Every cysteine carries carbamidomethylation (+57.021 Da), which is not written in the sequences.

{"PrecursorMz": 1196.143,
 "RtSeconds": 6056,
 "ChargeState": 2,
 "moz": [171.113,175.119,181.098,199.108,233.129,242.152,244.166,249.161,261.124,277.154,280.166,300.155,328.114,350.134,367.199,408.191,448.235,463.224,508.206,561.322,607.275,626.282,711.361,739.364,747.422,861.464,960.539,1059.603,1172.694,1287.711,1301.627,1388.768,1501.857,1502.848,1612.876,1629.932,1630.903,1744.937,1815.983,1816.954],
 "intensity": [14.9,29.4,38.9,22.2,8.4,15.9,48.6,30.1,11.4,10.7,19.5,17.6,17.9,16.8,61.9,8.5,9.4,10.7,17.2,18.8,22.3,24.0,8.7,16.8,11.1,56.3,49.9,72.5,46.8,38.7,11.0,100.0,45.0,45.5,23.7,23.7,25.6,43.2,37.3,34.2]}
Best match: LYEGLADQLTDIVVNSVLCIR, probability 0.90
PTMs: only the fixed ones
Elemental formula: C105H175N27O34S
Monoisotopic mass: 2390.2515 Da
Share of listed intensity explained: 66%
Bonds covered: 16 of 20
Observed mass: 2390.271 Da
Ion assignments: 175.119 -> y1; 448.235 -> y3; 561.322 -> y4; 747.422 -> y6; 861.464 -> y7; 960.539 -> y8; 1059.603 -> y9; 1172.694 -> y10; 1287.711 -> y11; 1388.768 -> y12; 1501.857 -> y13; 1629.932 -> y14; 1744.937 -> y15; 1815.983 -> y16; 277.154 -> b2; 463.224 -> b4; 1612.876 -> y14-NH3; 249.161 -> a2; 171.113 -> GL internal; 242.152 -> QL internal; 300.155 -> EGL internal; 350.134 -> YEG internal; 1502.848 -> y13 isotope

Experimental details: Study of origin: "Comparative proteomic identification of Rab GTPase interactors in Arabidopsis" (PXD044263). Sample species: Arabidopsis thaliana. The sample: strain: Col-0; material: roots; treatment: naphthyl acetic acid; dose: 5 µM; time: 3 days after treatment (17 days growth); medium: 0.3x Murashige and Skoog, 1% sucrose, liquid; extract: anti-GFP co-immunoprecipitation of crosslinked microsomes. The digest was prepared with trypsin. Spectra were acquired on Q Exactive.